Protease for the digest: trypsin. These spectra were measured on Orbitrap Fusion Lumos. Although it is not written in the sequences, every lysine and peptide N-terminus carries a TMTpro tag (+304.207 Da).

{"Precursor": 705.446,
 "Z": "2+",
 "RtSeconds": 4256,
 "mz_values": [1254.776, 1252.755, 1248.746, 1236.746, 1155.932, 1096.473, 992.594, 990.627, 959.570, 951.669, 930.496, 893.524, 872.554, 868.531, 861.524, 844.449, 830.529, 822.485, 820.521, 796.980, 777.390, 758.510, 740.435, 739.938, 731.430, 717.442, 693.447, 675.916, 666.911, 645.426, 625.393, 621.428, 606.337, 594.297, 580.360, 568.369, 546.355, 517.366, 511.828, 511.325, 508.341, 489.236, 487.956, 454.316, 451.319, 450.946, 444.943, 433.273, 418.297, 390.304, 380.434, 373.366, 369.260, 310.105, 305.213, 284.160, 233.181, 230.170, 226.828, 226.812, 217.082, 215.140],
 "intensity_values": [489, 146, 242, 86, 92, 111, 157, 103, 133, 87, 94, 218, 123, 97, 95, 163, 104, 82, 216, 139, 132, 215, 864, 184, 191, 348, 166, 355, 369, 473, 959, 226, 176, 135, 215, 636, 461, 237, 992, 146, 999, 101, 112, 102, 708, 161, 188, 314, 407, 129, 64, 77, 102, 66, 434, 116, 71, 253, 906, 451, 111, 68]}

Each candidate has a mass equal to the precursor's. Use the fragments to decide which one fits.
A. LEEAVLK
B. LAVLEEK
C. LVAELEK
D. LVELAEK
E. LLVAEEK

C
b and y ions matched to peaks: 4 for A, 7 for B, 11 for C, 8 for D and 6 for E.

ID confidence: 99%
Labelled peaks:
- 451.319: y1
- 305.213: whole tag
- 418.297: b1
- 717.442: b4
- 517.366: b2
- 893.524: y5
- 580.360: y2
- 693.447: y3
- 992.594: y6
- 959.570: b6
- 390.304: a1
- 830.529: b5
- 822.485: y4